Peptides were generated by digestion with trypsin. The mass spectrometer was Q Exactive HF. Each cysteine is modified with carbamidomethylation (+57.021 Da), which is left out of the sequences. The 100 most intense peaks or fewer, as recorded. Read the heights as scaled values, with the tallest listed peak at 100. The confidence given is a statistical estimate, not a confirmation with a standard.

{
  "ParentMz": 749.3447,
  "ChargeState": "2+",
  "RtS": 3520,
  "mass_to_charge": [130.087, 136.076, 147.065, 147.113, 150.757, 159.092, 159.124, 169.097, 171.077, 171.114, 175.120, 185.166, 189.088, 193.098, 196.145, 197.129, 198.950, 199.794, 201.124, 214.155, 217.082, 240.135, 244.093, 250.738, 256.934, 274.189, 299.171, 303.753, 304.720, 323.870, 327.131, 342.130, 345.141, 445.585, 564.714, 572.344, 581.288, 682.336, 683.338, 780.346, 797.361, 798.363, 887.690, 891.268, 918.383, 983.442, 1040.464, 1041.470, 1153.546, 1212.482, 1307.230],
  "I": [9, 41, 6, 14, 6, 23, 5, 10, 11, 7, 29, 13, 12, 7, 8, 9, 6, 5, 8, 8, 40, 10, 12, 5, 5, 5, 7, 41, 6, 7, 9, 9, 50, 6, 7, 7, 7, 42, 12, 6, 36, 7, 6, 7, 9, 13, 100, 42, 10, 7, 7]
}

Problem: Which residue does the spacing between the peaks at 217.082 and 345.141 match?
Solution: Gap 128.059: glutamine (Q), residue mass 128.059.

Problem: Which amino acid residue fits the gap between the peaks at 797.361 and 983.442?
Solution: The spacing of 186.081 matches tryptophan (W), whose residue mass is 186.079.

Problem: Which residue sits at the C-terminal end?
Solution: R, that is, arginine.

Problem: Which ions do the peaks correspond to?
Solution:
- 175.120: y_1 +R
- 274.189: y_2 +V
- 581.288: y_4 +FC
- 682.336: y_5 +T
- 797.361: y_6 +D
- 983.442: y_7 +W
- 1040.464: y_8 +G
- 1153.546: y_9 +I
- 217.082: b_2 +TD
- 345.141: b_3 +Q
- 327.131: b_3-H2O
- 189.088: a_2
- 171.114: int IG
- 244.093: int DQ
- 299.171: int QIG
- 159.092: imm(W)
- 683.338: y_5 iso1
- 798.363: y_6 iso1
- 1041.470: y_8 iso1

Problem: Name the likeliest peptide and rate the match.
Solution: TDQIGWDTFCVR (very high, 99%)

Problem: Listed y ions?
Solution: y1, y2, y4, y5, y6, y7, y8 and y9.

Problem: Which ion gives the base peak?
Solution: That peak, m/z 1040.464, is y_8: the last 8 residues (GWDTFCVR), charge 1+.